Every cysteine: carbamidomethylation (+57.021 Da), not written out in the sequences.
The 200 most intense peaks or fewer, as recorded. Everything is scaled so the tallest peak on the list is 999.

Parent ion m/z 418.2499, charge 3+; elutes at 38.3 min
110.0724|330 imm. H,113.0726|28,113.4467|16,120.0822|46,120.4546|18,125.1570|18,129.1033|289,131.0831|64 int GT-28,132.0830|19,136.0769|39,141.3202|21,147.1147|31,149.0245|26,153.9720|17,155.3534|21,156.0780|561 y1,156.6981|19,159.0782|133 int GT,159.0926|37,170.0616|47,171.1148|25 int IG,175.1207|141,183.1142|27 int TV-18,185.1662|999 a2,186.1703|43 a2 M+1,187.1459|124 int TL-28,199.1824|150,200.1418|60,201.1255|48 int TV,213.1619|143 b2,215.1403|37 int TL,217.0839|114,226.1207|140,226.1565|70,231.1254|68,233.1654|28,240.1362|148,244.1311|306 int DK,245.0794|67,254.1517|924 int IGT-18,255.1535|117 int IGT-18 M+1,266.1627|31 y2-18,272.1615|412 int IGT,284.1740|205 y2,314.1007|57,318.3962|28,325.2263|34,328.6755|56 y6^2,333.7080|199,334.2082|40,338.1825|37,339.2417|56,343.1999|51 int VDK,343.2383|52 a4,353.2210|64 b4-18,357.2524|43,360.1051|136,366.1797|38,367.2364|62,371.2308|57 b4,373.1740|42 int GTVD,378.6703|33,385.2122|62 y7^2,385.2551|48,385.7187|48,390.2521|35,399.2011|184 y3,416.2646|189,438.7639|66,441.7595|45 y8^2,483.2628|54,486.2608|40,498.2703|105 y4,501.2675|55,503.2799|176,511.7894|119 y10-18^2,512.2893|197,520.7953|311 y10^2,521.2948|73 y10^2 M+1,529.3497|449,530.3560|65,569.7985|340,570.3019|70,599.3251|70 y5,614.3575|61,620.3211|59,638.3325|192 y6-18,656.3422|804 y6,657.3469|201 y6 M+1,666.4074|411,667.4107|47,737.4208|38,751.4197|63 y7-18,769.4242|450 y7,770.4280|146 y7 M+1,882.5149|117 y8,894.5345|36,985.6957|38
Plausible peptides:
1. VIGTLLGTVDKH	99%
Modifications: none; Monoisotopic mass: 1251.7187 Da; Intensity explained: 61%; Bonds covered: 9 of 11; From protein: Eukaryotic translation initiation factor 3 subunit F (EIF3F, O00303); Location: 116-127; Species: Homo sapiens; Measured neutral mass: 1251.728 Da; Order not fixed by the main ion series: V1-I2, G3-T4

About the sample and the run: This one is from Homo sapiens. MS2 fragmentation method: HCD.